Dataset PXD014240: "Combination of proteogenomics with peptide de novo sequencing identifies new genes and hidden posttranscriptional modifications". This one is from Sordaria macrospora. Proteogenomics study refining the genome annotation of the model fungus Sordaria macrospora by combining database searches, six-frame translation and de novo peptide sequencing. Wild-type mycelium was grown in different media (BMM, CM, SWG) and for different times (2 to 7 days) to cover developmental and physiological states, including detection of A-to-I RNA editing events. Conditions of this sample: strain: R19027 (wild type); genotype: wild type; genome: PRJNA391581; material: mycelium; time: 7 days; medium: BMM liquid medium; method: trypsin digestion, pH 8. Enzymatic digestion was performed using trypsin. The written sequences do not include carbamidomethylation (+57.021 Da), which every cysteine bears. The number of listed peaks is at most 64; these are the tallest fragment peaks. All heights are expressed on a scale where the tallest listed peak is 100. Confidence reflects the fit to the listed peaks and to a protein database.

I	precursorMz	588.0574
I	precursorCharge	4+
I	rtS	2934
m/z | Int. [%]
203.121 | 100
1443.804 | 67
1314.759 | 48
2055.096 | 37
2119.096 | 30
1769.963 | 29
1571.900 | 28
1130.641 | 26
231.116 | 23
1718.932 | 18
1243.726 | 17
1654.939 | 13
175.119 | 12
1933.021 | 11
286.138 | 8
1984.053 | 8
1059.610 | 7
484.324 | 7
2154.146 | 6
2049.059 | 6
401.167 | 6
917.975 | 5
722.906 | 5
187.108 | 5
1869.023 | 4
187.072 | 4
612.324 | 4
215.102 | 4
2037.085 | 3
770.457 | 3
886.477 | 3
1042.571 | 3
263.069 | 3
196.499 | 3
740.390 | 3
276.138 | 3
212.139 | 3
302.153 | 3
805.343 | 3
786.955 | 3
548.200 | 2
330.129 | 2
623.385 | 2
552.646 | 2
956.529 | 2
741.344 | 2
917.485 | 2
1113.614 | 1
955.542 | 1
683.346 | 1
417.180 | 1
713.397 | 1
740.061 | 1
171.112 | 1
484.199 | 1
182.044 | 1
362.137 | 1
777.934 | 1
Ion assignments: int. VA = 171.112; y1 = 175.119; int. AD = 187.072; int. DV-CO = 187.108; a2 = 203.121; int. DV = 215.102; b2 = 231.116; int. DM(+15.99) = 263.069; int. M(+15.99)K = 276.138; int. VAD = 286.138; b3 = 302.153; int. DVD = 330.129; int. VDM(+15.99) = 362.137; int. ADVD = 401.167; b4 = 417.180; y4 = 484.324; y13-H2O(2+) = 713.397; y20(3+) = 740.061; y20(3+) M+1 = 740.390; y14-NH3(2+) = 777.934; y16(2+) = 917.485; y8-NH3 = 955.542; y9-NH3 = 1042.571; y9 = 1059.610; y10-NH3 = 1113.614; y10 = 1130.641; y11 = 1243.726; y12 = 1314.759; y13 = 1443.804; y14 = 1571.900; y15-CH4SO = 1654.939; y15 = 1718.932; y16-CH4SO = 1769.963; y17-CH4SO = 1869.023; y17 = 1933.021; y18-CH4SO = 1984.053; y19-CH4SO = 2055.096; y19 = 2119.096
Candidates, best first:
1) MVADVDM(+15.99)KEALASGQFRPLVR (secure)
Formula: C101H169N29O31S2 | Intensity explained: 90% | Backbone bonds with an ion: 14 of 20 | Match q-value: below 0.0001 | Protein match: Elongation factor 3 (SMACR_03040, A0A8S8ZNZ7) | Residues: 864-884 | Taxon: Sordaria macrospora | Neutral mass: 2348.200 Da